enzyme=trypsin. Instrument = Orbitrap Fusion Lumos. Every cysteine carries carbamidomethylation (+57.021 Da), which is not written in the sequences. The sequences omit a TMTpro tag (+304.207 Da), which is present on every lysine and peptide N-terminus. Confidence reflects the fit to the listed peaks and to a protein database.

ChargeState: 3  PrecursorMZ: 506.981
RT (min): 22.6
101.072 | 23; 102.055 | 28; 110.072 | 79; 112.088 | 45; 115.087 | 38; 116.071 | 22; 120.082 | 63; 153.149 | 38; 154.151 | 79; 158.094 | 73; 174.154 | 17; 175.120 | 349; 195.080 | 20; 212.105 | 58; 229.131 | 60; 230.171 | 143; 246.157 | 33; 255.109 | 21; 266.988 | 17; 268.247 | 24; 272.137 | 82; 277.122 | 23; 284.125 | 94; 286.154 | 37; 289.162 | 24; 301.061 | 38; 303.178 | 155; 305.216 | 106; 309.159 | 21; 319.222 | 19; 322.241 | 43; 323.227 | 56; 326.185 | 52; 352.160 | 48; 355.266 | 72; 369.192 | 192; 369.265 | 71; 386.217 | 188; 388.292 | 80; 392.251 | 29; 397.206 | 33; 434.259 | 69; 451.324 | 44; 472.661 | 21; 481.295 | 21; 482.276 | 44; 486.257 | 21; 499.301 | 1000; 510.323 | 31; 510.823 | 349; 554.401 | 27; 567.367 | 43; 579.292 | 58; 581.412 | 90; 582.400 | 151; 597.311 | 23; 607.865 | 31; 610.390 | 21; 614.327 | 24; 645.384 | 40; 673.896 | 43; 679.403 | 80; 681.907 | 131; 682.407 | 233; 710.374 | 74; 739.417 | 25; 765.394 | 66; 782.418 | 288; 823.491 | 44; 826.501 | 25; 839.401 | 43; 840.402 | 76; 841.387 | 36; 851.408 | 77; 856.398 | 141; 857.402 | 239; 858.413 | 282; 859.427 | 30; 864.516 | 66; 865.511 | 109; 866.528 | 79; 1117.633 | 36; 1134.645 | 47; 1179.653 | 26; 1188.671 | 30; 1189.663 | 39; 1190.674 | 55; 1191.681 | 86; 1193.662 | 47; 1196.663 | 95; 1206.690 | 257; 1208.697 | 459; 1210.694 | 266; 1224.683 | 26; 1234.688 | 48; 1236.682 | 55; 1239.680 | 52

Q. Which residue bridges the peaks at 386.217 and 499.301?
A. Taking the difference yields 113.084, in agreement with leucine or isoleucine (L/I), residue mass 113.084.

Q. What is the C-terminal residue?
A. R, arginine.

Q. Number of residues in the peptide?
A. Its length is 8 residues.

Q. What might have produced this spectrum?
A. KPADIPNR [99%]

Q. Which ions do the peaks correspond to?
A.
499.301  y4
175.120  y1
510.823  b4++
782.418  y7
369.192  y3-NH3
386.217  y3
305.216  cleaved tag
284.125  internal PAD
272.137  y2-NH3
158.094  y1-NH3
369.265  b1++
765.394  y7-NH3
112.088  imm R-NH3
482.276  y4-NH3
567.367  b5++
614.327  y5
289.162  y2

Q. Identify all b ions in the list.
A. b1, b4 and b5.

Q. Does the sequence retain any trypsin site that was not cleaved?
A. Zero.

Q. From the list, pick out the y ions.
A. y1, y2, y3, y4, y5 and y7.